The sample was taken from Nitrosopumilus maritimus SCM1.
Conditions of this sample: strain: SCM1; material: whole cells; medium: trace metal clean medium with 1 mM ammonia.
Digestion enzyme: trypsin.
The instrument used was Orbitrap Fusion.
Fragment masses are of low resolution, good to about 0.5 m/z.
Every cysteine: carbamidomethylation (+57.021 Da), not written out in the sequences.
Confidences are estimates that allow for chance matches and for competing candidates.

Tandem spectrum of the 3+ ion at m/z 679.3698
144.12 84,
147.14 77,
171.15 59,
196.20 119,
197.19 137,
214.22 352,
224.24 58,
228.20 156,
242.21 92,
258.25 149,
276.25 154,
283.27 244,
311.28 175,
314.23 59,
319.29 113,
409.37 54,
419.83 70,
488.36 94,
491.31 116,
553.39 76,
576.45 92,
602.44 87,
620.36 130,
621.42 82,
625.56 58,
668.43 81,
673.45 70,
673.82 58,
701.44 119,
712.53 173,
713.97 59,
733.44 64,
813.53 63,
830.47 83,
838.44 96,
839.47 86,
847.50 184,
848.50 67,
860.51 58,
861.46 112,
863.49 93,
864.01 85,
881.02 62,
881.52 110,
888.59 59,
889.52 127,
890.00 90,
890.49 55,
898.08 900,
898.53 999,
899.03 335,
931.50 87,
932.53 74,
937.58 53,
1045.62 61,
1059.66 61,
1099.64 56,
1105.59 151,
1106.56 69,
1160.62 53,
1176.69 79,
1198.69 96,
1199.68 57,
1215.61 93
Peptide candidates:
* QIPGRPIINSINLEGDGSR (prob. 90%)
Calculated monoisotopic mass: 2035.0811 Da
Error: +3.2 ppm
Matched intensity: 31%
Protein match: Methionine synthase (Nmar_1267, A9A1I4)
Position in protein: 110-128
Taxon: Nitrosopumilus maritimus
Measured neutral mass: 2035.088 Da
Order not shown by the fragments: Q1-I2, P3-I11, G15-D16, G17-S18
Marked peaks:
214.22,a2
224.24,b2-H2O
242.21,b2
311.28,a3
319.29,y3
491.31,y5
602.44,y6-H2O
620.36,y6
733.44,y7
830.47,y8-NH3
847.50,y8
848.50,y8+i
898.08,y17(2+)
931.50,b18(2+)
1059.66,b10-NH3